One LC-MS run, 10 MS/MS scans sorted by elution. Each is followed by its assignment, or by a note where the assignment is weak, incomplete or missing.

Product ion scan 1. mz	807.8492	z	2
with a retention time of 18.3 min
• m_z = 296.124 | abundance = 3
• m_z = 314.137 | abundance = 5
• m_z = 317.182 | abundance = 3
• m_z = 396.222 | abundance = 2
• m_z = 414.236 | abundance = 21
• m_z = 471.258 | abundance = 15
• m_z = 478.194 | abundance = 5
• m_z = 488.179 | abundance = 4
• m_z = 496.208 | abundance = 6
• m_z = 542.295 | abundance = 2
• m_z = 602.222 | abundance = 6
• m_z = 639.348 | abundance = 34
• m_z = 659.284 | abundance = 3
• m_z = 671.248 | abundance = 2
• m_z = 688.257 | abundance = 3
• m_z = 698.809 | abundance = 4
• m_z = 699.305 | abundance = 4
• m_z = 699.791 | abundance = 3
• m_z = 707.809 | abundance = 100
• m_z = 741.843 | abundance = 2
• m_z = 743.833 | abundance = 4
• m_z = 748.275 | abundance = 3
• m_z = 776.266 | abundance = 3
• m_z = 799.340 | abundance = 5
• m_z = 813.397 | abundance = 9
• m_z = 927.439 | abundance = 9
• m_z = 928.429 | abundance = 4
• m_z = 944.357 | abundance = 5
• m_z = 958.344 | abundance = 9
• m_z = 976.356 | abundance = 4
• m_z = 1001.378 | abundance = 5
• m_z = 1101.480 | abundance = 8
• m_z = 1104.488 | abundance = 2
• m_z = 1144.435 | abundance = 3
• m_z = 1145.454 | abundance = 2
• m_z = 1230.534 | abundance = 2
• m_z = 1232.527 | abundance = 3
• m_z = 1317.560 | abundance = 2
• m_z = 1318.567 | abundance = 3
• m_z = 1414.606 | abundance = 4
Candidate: EAPSEC(+71.04)NC(+71.04)PAGPP(+15.99)GK
Assignment confidence: 75%
Other candidates: anything else 25%
Labelled peaks:
y3 +P(+15.99)GK: 317.182
y4 +P: 414.236
y5 +G: 471.258
y6 +A: 542.295
y7 +P: 639.348
y8 +C(+71.04): 813.397
y9 +N: 927.439
y10 +C(+71.04): 1101.480
y11 +E: 1230.534
y12 +S: 1317.560
y12^2: 659.284
y13 +P: 1414.606
y13^2: 707.809
b6: 688.257
b8 +NC(+71.04): 976.356
b10 +PA: 1144.435
y13-H2O^2: 698.809
y13-NH3^2: 699.305
b5-H2O: 496.208
b8-H2O: 958.344
p-NH3^2: 799.340
PSE-H2O internal: 296.124
PSE internal: 314.137
PSEC(+71.04) internal: 488.179
PSEC(+71.04)N internal: 602.222
y12 13C: 1318.567

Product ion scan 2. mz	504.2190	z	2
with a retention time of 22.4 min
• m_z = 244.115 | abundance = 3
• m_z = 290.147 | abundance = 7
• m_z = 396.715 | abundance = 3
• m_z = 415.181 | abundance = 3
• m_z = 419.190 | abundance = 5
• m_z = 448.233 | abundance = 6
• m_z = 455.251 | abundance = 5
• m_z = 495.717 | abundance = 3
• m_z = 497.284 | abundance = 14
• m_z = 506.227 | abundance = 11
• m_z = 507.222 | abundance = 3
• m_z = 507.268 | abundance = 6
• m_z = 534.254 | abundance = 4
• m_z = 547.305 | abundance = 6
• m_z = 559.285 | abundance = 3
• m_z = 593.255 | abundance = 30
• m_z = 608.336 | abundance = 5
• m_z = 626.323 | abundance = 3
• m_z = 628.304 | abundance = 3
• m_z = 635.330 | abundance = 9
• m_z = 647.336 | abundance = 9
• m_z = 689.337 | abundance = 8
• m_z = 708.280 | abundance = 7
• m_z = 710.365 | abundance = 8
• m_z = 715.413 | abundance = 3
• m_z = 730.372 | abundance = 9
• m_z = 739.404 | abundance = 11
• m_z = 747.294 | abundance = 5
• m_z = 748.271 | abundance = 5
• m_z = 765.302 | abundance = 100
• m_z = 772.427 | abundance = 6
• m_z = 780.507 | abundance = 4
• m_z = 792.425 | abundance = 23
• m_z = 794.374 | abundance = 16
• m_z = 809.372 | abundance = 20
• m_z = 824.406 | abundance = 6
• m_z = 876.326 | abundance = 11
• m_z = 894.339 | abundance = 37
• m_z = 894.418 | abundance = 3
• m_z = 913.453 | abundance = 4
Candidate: LEGDSSEDR
Assignment confidence: 99%
Other candidates: n/a
Precursor mass error: +3.1 ppm
Cleavages seen: 7 of 8
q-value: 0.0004
Organism: Homo sapiens
Peptide ends: one end was not made by the enzyme
Stretches of unproven order: D8-R9
Labelled peaks:
y2 +DR: 290.147
y3 +E: 419.190
y4 +S: 506.227
y5 +S: 593.255
y6 +D: 708.280
y7 +G: 765.302
y8 +E: 894.339
b4: 415.181
y7-H2O: 747.294
y7-NH3: 748.271
y8-H2O: 876.326

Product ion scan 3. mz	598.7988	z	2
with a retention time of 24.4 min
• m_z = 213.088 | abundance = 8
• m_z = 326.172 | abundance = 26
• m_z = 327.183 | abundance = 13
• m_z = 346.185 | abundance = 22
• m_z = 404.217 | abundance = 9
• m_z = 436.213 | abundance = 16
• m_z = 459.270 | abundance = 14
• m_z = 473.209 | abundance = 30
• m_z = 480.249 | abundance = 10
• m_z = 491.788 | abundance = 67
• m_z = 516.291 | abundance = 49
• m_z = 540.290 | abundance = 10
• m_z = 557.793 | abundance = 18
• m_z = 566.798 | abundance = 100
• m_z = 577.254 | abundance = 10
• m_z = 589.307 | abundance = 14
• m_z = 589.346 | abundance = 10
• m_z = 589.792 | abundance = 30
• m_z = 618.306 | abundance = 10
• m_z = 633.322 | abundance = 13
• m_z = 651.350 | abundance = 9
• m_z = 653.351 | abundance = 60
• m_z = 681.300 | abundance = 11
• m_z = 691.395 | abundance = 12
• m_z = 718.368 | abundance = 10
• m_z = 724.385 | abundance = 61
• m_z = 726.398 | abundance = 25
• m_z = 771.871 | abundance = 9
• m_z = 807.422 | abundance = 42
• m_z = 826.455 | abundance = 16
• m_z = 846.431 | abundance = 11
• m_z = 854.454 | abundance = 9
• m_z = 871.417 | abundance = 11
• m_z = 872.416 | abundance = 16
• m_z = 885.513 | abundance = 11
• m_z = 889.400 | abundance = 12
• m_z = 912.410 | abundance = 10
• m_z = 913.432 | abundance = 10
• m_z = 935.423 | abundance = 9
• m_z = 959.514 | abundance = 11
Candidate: (+27.99)-EALMAHGLGNR
Assignment confidence: 40%
Other candidates: anything else 60%
Labelled peaks:
y3 +GNR: 346.185
y4 +L: 459.270
y5 +G: 516.291
y6 +H: 653.351
y6^2: 327.183
y7 +A: 724.385
b4: 473.209
b6 +AH: 681.300
p-H2O^2: 589.792

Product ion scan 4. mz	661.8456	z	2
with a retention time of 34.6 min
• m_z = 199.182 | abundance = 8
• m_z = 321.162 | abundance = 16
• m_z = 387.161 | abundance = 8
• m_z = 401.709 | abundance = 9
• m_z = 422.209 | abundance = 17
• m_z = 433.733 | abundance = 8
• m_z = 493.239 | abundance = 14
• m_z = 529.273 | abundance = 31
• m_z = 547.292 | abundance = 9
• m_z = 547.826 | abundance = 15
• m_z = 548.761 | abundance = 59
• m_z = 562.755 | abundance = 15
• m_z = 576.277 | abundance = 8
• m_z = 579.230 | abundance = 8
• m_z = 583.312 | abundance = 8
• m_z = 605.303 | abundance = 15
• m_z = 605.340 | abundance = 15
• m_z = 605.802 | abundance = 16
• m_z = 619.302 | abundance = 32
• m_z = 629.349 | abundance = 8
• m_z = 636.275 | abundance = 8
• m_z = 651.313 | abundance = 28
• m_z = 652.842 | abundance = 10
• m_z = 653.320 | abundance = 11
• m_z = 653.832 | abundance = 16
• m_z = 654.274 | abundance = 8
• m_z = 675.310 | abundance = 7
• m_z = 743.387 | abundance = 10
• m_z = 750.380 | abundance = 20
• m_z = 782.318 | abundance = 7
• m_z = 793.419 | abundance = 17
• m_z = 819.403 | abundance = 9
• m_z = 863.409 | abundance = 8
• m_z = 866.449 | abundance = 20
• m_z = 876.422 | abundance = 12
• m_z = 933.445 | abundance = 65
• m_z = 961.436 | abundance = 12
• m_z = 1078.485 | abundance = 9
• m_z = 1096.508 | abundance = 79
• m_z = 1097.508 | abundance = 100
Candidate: IIYGGS(-18.01)VTGATC(+71.04)K
Assignment confidence: 90%
Other candidates: n/a
Precursor mass error: +5.0 ppm
Cleavages seen: 10 of 12
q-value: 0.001
Organism: Homo sapiens
Stretches of unproven order: T8-G9, C12-K13
Labelled peaks:
y2 +C(+71.04)K: 321.162
y3 +T: 422.209
y4 +A: 493.239
y6 +TG: 651.313
y7 +V: 750.380
y8 +S(-18.01): 819.403
y9 +G: 876.422
y10 +G: 933.445
y11 +Y: 1096.508
y11^2: 548.761
y12^2 +I: 605.303
y11-H2O: 1078.485
a2: 199.182
p-H2O^2: 652.842
p-NH3^2: 653.320
y12^2 13C: 605.802
y11 13C: 1097.508

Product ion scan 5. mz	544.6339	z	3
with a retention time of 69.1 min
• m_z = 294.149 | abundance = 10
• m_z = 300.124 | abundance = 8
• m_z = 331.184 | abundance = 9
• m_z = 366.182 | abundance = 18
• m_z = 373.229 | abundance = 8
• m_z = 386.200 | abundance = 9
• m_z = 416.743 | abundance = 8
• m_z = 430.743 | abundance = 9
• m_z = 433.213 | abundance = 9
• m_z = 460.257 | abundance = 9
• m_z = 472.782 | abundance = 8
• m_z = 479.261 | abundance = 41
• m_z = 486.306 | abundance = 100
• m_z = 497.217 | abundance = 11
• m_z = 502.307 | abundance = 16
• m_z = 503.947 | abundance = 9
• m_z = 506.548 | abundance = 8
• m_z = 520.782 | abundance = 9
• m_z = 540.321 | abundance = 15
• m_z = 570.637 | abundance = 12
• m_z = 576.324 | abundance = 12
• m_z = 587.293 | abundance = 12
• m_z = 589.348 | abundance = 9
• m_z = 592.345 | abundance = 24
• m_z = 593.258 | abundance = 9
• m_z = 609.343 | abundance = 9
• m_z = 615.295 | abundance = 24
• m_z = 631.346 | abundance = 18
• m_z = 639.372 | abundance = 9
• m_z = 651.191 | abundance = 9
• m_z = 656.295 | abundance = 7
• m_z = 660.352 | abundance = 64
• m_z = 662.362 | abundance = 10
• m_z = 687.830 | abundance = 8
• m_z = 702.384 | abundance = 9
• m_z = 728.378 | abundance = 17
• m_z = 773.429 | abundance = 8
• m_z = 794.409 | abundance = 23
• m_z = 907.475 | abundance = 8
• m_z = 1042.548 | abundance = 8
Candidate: DHILLPT(-18.01)SIC(+71.04)PITR
Assignment confidence: 55%
Other candidates: DHILLPTS(-18.01)IC(+71.04)PITR 30%
Too few site-determining ions to place the modification firmly.
Organism: Homo sapiens
Labelled peaks, assuming the first:
y4: 486.306
y5 +C(+71.04): 660.352
y6 +I: 773.429
y7^2 +S: 430.743
y9^2 +PT(-18.01): 520.782
b3 +DHI: 366.182
b4 +L: 479.261
b5 +L: 592.345

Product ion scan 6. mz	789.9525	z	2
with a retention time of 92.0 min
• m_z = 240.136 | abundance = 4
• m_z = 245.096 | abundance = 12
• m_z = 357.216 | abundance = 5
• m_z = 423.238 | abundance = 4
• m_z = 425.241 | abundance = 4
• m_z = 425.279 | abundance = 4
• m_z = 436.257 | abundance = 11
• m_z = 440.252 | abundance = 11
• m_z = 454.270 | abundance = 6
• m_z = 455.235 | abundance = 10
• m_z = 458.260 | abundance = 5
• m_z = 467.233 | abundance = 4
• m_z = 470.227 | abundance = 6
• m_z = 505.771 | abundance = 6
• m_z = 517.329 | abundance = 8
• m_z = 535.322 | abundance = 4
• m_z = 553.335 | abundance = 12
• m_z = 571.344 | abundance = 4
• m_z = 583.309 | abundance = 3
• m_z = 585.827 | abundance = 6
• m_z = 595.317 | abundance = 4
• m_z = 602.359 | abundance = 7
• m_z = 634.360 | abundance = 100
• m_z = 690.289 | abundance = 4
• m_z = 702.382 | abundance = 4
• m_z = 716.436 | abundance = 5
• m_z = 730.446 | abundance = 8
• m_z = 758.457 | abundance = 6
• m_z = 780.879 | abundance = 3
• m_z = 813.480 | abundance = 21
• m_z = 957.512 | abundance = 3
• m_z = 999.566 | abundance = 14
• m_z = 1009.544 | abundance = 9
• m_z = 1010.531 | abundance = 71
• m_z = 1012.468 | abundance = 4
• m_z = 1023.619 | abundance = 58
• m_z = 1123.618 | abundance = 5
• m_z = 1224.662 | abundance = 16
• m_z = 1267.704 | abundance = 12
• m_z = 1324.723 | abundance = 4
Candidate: (+27.99)-LSVPMPLPTVLLDR
Assignment confidence: 30%
Other candidates: LS(+27.99)VPMPLPTVLLDR 5%; anything else 65%
Too few site-determining ions to place the modification firmly.
Labelled peaks, assuming the first:
y6: 716.436
y7 +P: 813.480
y9 +PL: 1023.619
b4: 425.241

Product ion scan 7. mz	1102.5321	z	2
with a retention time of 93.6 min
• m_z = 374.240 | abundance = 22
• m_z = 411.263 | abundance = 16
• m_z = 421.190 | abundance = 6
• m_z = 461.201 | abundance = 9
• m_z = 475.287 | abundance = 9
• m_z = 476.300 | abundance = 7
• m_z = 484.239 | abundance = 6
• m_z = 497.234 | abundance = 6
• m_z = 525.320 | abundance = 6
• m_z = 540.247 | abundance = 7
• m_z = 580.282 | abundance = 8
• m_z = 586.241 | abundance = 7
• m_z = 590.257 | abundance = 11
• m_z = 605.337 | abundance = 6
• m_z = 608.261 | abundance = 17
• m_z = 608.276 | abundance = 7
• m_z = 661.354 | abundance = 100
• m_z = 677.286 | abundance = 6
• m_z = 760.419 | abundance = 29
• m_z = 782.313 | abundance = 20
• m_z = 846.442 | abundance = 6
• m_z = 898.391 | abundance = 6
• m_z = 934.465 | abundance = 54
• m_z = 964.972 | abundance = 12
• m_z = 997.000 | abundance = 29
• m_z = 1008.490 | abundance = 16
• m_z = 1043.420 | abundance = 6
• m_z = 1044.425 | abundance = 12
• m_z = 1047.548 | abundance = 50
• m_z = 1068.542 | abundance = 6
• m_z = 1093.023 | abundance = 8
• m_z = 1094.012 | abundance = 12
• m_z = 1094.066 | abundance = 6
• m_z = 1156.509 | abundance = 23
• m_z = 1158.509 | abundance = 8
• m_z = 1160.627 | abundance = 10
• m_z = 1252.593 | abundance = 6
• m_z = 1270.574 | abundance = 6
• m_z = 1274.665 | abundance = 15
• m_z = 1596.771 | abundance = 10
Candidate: STSQGFC(+71.04)FNILC(+71.04)VGETGIGK selected as M+1
Assignment confidence: 70%
Other candidates: STSQGFC(+71.04)FN(+0.98)ILC(+71.04)VGETGIGK 15%; anything else 15%
Deamidation and a 13C precursor both add about 1 Da.
Organism: Homo sapiens
Labelled peaks, assuming the first:
y4: 374.240
y5 +T: 475.287
y7 +GE: 661.354
y8 +V: 760.419
y9 +C(+71.04): 934.465
y10 +L: 1047.548
y11 +I: 1160.627
y12 +N: 1274.665
b5: 461.201
b6 +F: 608.261
b7 +C(+71.04): 782.313
b9 +FN: 1043.420
b10 +I: 1156.509
b6-H2O: 590.257
p-H2O^2: 1093.023
b9 13C: 1044.425

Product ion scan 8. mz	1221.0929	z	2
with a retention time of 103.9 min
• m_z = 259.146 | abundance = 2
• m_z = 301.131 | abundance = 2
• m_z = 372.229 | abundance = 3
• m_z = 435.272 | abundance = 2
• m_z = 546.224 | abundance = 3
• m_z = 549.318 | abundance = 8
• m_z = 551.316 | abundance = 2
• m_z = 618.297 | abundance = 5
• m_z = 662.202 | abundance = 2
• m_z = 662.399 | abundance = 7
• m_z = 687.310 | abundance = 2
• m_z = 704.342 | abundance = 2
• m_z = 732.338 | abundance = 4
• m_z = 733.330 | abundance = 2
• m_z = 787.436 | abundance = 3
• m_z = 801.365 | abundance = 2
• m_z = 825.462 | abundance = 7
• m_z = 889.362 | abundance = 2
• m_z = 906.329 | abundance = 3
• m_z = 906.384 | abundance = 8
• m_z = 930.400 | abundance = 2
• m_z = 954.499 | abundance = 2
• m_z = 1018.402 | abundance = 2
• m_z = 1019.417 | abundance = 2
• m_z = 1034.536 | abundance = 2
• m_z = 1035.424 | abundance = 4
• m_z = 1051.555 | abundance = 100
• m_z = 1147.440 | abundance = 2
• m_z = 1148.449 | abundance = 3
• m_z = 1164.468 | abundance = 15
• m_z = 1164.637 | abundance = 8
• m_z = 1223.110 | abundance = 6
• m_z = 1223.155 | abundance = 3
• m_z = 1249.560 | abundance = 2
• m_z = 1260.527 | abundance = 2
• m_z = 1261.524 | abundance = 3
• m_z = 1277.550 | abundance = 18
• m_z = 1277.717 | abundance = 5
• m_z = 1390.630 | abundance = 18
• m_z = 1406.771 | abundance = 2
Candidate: no reliable match

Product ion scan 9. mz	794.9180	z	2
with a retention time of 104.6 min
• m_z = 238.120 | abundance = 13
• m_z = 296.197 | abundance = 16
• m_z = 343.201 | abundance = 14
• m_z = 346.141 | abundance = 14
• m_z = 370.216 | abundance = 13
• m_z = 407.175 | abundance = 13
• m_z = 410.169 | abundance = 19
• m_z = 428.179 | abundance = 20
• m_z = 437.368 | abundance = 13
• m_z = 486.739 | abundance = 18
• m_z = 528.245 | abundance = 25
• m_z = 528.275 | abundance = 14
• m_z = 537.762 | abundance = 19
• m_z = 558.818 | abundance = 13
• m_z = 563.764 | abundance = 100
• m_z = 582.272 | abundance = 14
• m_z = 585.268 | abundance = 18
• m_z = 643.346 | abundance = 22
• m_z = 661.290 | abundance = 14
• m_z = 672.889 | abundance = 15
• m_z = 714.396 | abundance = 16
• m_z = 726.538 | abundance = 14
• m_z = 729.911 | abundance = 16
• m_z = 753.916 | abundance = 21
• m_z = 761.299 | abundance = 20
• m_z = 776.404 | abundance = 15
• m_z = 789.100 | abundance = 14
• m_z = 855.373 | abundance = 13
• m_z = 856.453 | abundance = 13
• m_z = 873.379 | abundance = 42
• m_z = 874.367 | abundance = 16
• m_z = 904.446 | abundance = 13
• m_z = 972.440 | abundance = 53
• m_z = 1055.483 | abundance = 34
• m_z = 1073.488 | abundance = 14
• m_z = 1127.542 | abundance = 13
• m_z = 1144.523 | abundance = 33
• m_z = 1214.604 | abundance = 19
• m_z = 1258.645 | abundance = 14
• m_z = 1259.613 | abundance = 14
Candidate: DGPSAGC(+71.04)TIVTALLSL
Assignment confidence: 80%
Other candidates: anything else 20%
Labelled peaks:
b5: 428.179
b9: 873.379
b10 +V: 972.440
b11 +T: 1073.488
b12 +A: 1144.523
b5-H2O: 410.169
b11-H2O: 1055.483

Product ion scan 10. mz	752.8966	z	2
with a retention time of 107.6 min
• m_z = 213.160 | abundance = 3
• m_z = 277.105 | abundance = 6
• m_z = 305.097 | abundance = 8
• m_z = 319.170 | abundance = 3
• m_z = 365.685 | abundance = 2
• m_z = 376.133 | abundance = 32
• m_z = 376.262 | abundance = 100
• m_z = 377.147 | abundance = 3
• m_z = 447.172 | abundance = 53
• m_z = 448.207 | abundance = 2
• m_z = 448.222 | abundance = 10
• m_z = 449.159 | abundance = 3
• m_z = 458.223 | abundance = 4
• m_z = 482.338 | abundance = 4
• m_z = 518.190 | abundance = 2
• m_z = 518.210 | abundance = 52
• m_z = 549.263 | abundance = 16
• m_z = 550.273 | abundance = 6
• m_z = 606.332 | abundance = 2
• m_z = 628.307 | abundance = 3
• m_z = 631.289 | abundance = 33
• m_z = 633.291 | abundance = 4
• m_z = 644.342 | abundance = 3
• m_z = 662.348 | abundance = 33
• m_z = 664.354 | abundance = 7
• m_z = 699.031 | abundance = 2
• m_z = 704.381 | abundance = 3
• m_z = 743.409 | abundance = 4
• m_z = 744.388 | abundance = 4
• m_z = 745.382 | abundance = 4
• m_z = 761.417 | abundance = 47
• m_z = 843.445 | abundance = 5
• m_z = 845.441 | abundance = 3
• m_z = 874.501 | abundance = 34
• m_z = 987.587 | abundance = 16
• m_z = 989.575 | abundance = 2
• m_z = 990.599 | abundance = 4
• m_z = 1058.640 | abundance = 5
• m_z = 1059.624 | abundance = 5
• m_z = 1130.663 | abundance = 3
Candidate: AC(+71.04)QKEVLITWDK
Assignment confidence: 70%
Other candidates: anything else 30%
Labelled peaks:
y3 +WDK: 448.222
y4 +T: 549.263
y5 +I: 662.348
y7 +VL: 874.501
b5: 631.289
b6^2 +V: 365.685
b7 +L: 843.445
y5-H2O: 644.342
p-NH3^2: 744.388

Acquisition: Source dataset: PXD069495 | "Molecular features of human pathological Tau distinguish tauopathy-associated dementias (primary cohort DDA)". The origin of the sample is Homo sapiens. Conditions of this sample: material: cerebral cortex; clinical group: chronic traumatic encephalopathy; extract: sarkosyl-insoluble fraction. Digestion enzyme: trypsin. MS/MS acquired on timsTOF Pro.